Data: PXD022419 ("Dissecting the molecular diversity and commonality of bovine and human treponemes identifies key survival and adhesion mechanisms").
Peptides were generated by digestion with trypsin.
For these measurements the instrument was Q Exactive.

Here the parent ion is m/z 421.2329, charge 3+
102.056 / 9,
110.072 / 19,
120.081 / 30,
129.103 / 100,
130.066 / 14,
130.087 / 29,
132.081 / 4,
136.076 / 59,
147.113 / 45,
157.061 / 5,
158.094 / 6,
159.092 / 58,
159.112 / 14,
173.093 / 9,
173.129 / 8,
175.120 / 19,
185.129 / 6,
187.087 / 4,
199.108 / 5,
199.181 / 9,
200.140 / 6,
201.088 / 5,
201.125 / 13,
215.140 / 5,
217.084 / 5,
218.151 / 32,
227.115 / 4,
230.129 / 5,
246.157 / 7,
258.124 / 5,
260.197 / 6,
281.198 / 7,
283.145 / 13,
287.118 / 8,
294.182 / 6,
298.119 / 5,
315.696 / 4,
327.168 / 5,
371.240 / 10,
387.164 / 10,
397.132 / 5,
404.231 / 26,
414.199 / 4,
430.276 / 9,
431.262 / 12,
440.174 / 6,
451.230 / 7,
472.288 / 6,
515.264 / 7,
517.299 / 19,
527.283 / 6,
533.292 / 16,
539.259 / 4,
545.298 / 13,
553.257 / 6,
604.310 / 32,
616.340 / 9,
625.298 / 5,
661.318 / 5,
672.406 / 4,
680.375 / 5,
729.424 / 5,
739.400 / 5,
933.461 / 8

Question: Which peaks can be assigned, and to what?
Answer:
mz,ion
147.113,y1
218.151,y2
404.231,y3
604.310,y5
933.461,y8
201.125,b2
545.298,b5
729.424,b7
129.103,y1-H2O
130.087,y1-NH3
200.140,y2-H2O
515.264,y4-H2O
527.283,b5-H2O
173.129,a2
517.299,a5
102.056,imm(E)
159.092,imm(W)

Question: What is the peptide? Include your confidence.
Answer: LSKDTLAEWAK, 99%

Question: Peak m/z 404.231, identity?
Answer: m/z 404.231 is due to y3, that is, the last 3 residues (WAK), charge 1+.